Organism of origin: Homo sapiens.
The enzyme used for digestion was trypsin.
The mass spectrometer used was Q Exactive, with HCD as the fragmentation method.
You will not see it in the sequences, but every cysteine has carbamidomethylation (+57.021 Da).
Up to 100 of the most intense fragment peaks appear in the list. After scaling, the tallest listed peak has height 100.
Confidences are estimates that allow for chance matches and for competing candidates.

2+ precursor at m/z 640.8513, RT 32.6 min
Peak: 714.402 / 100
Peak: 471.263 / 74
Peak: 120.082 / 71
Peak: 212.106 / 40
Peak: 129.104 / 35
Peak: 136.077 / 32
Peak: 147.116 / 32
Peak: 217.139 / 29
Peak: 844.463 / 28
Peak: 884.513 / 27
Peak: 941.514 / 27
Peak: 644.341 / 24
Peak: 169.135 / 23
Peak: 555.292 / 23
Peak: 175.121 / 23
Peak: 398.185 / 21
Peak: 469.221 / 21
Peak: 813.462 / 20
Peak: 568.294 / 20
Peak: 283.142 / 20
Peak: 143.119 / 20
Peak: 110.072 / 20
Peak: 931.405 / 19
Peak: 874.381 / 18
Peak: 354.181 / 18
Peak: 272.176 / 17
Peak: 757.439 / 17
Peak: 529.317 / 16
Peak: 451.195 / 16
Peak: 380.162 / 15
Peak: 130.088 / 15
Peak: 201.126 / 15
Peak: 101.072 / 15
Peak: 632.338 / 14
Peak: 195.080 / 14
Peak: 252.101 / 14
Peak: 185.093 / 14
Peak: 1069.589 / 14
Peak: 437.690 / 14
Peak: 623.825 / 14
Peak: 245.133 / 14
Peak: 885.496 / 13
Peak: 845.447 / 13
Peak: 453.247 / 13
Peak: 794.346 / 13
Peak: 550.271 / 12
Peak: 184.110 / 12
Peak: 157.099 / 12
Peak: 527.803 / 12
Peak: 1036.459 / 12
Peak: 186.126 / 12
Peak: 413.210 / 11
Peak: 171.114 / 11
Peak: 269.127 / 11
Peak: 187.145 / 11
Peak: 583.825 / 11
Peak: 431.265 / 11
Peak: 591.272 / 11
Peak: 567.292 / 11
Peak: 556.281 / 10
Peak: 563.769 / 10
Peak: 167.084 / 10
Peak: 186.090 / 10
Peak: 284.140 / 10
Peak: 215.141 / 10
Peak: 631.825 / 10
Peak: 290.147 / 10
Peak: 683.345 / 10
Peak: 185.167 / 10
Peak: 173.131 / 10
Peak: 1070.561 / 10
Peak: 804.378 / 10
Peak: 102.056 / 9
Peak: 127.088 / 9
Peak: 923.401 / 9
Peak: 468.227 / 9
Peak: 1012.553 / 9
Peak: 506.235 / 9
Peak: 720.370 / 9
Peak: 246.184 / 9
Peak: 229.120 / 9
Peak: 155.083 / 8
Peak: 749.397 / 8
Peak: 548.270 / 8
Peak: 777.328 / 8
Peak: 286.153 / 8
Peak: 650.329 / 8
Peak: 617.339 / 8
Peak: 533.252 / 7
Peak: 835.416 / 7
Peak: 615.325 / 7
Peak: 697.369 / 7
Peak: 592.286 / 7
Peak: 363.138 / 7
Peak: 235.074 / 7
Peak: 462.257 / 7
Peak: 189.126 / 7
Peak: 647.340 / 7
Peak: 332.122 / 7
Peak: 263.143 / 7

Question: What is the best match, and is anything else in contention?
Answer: NPGQAVPWNAVK
Conf.: 99%

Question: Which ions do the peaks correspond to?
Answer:
101.072 imm(Q)
129.104 y1-H2O+
130.088 y1-NH3+
147.116 y1+
184.110 a2+
195.080 b2-NH3+
212.106 b2+
246.184 y2+
252.101 b3-NH3+
269.127 b3+
283.142 internal-PGQ
354.181 internal-PGQA
380.162 b4-NH3+
398.185 internal-PWN
431.265 y4+
451.195 b5-NH3+
453.247 internal-PGQAV
468.227 b5+
469.221 internal-PWNA
550.271 b6-NH3+
567.292 b6+
568.294 internal-PWNAV
583.825 y11++
617.339 y5+
632.338 p-NH3++
697.369 y6-NH3+
714.402 y6+
813.462 y7+
884.513 y8+
1012.553 y9+
1069.589 y10+

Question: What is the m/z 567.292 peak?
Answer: The ion b6+ gives the peak at m/z 567.292; it corresponds to the first 6 residues (NPGQAV), charge 1+.

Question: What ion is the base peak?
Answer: m/z 714.402 = y6+; the last 6 residues (PWNAVK), charge 1+.

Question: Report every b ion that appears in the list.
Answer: b2, b3, b5 and b6.

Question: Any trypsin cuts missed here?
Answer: No missed sites.